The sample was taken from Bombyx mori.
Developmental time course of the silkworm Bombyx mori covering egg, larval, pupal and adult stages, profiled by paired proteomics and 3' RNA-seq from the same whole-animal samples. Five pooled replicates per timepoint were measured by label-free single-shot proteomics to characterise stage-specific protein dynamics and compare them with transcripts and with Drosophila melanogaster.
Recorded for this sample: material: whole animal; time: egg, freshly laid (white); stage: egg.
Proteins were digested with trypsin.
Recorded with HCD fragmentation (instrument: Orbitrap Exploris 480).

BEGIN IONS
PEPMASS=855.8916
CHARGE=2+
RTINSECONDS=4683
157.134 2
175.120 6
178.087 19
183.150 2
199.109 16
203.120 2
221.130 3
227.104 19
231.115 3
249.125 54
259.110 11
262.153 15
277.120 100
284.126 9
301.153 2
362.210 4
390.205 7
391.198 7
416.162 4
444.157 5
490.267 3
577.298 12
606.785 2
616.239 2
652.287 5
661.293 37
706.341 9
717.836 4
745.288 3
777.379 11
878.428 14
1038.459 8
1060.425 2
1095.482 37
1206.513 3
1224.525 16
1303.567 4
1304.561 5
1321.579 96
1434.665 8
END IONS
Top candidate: (+42.01)-YALPEGC(+57.02)TAESVESR, 0.80
Ion assignments: {"175.120": "y1", "262.153": "y2", "391.198": "y3", "490.267": "y4", "577.298": "y5", "706.341": "y6", "777.379": "y7", "878.428": "y8", "1038.459": "y9", "1095.482": "y10", "1224.525": "y11", "1321.579": "y12", "661.293": "y12++", "1434.665": "y13", "717.836": "y13++", "277.120": "b2", "390.205": "b3", "1206.513": "y11-H2O", "1303.567": "y12-H2O", "1304.561": "y12-NH3", "652.287": "y12-H2O++", "259.110": "b2-H2O", "178.087": "a1", "249.125": "a2", "362.210": "a3", "199.109": "internal PE-CO", "227.104": "internal PE", "284.126": "internal PEG", "444.157": "internal PEGC(+57.02)"}